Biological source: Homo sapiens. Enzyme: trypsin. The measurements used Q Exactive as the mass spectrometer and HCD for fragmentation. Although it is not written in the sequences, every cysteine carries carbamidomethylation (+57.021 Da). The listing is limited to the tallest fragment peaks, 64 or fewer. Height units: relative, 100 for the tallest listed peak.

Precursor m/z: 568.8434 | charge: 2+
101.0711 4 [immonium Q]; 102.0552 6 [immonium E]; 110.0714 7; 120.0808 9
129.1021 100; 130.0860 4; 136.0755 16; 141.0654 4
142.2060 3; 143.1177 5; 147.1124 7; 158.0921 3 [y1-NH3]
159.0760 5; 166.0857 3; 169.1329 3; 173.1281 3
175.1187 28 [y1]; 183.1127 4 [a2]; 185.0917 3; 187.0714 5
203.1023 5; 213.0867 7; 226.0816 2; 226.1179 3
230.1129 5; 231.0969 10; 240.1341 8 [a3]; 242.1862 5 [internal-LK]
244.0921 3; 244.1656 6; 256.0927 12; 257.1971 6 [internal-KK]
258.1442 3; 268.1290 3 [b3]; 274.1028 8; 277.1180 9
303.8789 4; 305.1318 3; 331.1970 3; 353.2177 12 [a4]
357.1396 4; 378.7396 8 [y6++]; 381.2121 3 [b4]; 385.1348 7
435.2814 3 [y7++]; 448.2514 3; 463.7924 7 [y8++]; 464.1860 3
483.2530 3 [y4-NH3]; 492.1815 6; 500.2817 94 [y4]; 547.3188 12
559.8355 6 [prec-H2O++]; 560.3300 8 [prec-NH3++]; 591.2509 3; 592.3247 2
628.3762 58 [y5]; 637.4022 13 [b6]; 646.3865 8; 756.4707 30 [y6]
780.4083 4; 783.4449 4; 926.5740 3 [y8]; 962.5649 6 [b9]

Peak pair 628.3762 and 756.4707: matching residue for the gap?
A gap of 128.0945 fits lysine (K), residue mass 128.0950.

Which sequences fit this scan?
[Gln->pyro-Glu]-QVGLKKPVER - near certain

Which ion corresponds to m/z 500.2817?
m/z: 500.2817 | Ion: y4 | Description: the last 4 residues (PVER), charge 1+

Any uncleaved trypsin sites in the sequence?
Missed cleavages: 1; C-terminal to K5.

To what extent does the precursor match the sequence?
theoretical_mz=568.8429; error=+0.8 ppm.